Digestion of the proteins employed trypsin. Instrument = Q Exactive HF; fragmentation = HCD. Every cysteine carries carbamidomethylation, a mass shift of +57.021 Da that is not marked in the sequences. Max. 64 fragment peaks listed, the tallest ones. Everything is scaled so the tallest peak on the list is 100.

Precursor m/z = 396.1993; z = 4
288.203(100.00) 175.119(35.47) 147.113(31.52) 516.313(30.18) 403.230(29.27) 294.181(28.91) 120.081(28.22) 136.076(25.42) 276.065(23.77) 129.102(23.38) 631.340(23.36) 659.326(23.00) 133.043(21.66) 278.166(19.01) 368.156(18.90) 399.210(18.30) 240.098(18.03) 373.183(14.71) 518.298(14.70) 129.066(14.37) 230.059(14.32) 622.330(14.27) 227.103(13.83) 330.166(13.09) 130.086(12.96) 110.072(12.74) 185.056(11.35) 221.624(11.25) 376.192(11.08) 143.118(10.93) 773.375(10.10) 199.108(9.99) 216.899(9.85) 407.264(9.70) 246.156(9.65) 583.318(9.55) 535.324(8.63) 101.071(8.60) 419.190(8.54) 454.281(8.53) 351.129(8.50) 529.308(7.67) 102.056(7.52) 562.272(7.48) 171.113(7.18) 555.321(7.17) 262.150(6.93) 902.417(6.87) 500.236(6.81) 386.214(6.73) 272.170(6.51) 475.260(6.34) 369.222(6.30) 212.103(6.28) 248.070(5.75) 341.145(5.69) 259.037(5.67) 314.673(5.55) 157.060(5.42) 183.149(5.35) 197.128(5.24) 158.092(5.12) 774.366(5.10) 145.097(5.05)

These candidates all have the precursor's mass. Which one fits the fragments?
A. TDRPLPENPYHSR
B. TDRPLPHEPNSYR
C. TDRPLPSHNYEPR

It's A: TDRPLPENPYHSR. Matches among the b and y ions: 11 for A, 5 for B and 6 for C.

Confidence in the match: 99%
Labelled peaks:
  175.119 y1
  262.150 y2
  399.210 y3
  562.272 y4
  659.326 y5
  330.166 y5++
  773.375 y6
  902.417 y7
  500.236 y8++
  373.183 b3
  583.318 b5
  158.092 y1-NH3
  555.321 a5
  341.145 int(PEN)
  102.056 immonium E
  110.072 immonium H
  136.076 immonium Y